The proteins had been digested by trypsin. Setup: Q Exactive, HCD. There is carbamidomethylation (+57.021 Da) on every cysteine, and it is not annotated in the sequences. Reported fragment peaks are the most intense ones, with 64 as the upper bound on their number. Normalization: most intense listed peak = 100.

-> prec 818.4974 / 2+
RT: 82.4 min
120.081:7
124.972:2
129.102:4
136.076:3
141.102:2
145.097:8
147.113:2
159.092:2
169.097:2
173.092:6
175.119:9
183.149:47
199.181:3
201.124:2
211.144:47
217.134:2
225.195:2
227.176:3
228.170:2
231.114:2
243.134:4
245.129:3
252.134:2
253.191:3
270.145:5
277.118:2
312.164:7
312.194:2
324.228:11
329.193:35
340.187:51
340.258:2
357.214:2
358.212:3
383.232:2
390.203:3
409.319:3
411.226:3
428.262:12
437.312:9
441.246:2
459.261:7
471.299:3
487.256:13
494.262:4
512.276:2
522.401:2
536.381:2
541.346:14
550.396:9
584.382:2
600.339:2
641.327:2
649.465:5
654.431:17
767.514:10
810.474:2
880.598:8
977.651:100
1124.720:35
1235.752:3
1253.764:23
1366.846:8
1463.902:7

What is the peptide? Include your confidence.
TAPLEFPLLILVPGR
Match probability: 0.99

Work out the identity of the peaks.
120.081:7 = F immonium
124.972:2 = ?
129.102:4 = ?
136.076:3 = ?
141.102:2 = internal AP-CO
145.097:8 = a2+
147.113:2 = ?
159.092:2 = ?
169.097:2 = internal AP
173.092:6 = b2+
175.119:9 = y1+
183.149:47 = internal PL-CO
199.181:3 = internal LL-CO
201.124:2 = ?
211.144:47 = internal PL
217.134:2 = internal FP-CO
225.195:2 = ?
227.176:3 = internal LL
228.170:2 = ?
231.114:2 = ?
243.134:4 = internal LE
245.129:3 = internal FP
252.134:2 = b3-H2O+
253.191:3 = ?
270.145:5 = b3+
277.118:2 = internal EF
312.164:7 = y3-NH3+
312.194:2 = ?
324.228:11 = internal PLL
329.193:35 = y3+
340.187:51 = internal PLE
340.258:2 = internal LLI
357.214:2 = ?
358.212:3 = internal FPL
383.232:2 = b4+
390.203:3 = internal LEF
409.319:3 = ?
411.226:3 = internal APLE
428.262:12 = y4+
437.312:9 = internal PLLI
441.246:2 = ?
459.261:7 = ?
471.299:3 = internal FPLL
487.256:13 = internal PLEF
494.262:4 = b5-H2O+
512.276:2 = b5+
522.401:2 = ?
536.381:2 = ?
541.346:14 = y5+
550.396:9 = internal PLLIL
584.382:2 = ?
600.339:2 = ?
641.327:2 = b6-H2O+
649.465:5 = internal PLLILV
654.431:17 = y6+
767.514:10 = y7+
810.474:2 = ?
880.598:8 = y8+
977.651:100 = y9+
1124.720:35 = y10+
1235.752:3 = y11-H2O+
1253.764:23 = y11+
1366.846:8 = y12+
1463.902:7 = y13+

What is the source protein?
5-formyltetrahydrofolate cyclo-ligase (TDE_0992, Q73P08), residues 145 to 159.